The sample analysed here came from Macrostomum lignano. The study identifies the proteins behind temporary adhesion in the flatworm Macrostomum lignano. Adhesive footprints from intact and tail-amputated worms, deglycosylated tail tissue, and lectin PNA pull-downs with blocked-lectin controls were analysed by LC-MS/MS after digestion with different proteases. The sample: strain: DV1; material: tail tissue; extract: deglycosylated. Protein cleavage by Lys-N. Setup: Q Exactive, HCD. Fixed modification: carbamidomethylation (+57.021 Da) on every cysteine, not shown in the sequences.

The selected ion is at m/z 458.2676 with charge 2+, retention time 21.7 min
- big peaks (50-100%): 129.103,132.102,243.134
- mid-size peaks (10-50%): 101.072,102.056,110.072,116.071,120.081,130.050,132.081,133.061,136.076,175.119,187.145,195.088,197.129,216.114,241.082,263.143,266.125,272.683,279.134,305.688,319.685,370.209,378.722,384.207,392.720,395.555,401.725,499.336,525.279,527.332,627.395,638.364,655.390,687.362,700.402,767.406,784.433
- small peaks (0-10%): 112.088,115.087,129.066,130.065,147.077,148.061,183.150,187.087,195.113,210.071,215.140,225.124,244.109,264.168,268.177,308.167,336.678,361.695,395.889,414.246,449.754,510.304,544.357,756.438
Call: KRELQEL [95%]
Monoisotopic mass: 914.5185 Da | Error: +2.3 ppm | Residues whose order the peaks leave open: K1-E3
What each peak is:
101.072,immonium Q
102.056,immonium E
112.088,immonium R-NH3
132.102,y1
243.134,y2-H2O
264.168,b4++
268.177,b2-NH3
319.685,b5-NH3++
384.207,b6-NH3++
392.720,b6++
414.246,b3
449.754,precursor-NH3++
499.336,a4
510.304,b4-NH3
527.332,b4
627.395,a5
638.364,b5-NH3
655.390,b5
756.438,a6
767.406,b6-NH3
784.433,b6